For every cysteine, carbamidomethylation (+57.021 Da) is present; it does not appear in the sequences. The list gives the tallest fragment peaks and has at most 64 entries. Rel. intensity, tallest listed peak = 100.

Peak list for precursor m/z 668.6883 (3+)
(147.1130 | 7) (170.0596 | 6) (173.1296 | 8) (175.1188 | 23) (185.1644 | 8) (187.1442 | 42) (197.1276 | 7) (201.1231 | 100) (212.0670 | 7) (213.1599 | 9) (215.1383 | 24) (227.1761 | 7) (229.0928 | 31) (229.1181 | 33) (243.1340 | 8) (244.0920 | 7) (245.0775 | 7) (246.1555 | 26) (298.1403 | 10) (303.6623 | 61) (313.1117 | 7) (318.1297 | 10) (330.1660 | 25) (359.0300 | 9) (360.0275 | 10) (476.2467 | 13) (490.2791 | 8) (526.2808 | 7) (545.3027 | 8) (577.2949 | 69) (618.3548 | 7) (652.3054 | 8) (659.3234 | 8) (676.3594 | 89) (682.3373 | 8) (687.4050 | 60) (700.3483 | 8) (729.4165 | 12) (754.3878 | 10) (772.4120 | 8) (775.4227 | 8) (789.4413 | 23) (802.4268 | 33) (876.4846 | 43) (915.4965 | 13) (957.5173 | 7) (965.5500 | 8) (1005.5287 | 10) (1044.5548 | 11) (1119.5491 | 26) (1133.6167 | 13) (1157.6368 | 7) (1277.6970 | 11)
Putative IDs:
1. DLTTDLLINESIVTTEAR: near certain
PTMs: none; Precursor error: +0.4 ppm; Intensity explained: 60%; Cleavages seen: 13 of 17; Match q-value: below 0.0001; Protein: Large ribosomal subunit protein bL17 (rplQ, Q8DS37); Residues: 19-36; Species: Streptococcus mutans; Order not fixed by the main ion series: D1-L2, T4-L6, T15-E16
Peaks accounted for:
(147.1130 | 7)(unassigned) (170.0596 | 6)(unassigned) (173.1296 | 8)(unassigned) (175.1188 | 23)(y1) (185.1644 | 8)(IV-CO internal) (187.1442 | 42)(LT-CO internal) (197.1276 | 7)(LT-H2O internal) (201.1231 | 100)(a2) (212.0670 | 7)(unassigned) (213.1599 | 9)(IV internal) (215.1383 | 24)(LT internal) (227.1761 | 7)(LL internal) (229.0928 | 31)(unassigned) (229.1181 | 33)(b2) (243.1340 | 8)(unassigned) (244.0920 | 7)(NE internal) (245.0775 | 7)(unassigned) (246.1555 | 26)(y2) (298.1403 | 10)(unassigned) (303.6623 | 61)(unassigned) (313.1117 | 7)(unassigned) (318.1297 | 10)(TTD internal) (330.1660 | 25)(b3) (359.0300 | 9)(unassigned) (360.0275 | 10)(unassigned) (476.2467 | 13)(y4) (490.2791 | 8)(unassigned) (526.2808 | 7)(unassigned) (545.3027 | 8)(unassigned) (577.2949 | 69)(y5) (618.3548 | 7)(unassigned) (652.3054 | 8)(unassigned) (659.3234 | 8)(b6) (676.3594 | 89)(y6) (682.3373 | 8)(unassigned) (687.4050 | 60)(unassigned) (700.3483 | 8)(unassigned) (729.4165 | 12)(unassigned) (754.3878 | 10)(b7-H2O) (772.4120 | 8)(b7) (775.4227 | 8)(unassigned) (789.4413 | 23)(y7) (802.4268 | 33)(unassigned) (876.4846 | 43)(y8) (915.4965 | 13)(unassigned) (957.5173 | 7)(unassigned) (965.5500 | 8)(unassigned) (1005.5287 | 10)(y9) (1044.5548 | 11)(unassigned) (1119.5491 | 26)(y10) (1133.6167 | 13)(unassigned) (1157.6368 | 7)(unassigned) (1277.6970 | 11)(unassigned)

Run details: The biological source of the sample is Streptococcus mutans serotype C. Bligh and Dyer protein extraction, trypsin/Lys-C digestion, nanoLC on C18 with a 260 min gradient, Q Exactive HF Orbitrap, label-free, data-dependent acquisition. Experimental condition: material: cytoplasmic membrane; medium: Terleckyj defined medium; genotype: wild type. Enzymatic digestion was performed using trypsin. The peptides were measured on Q Exactive HF.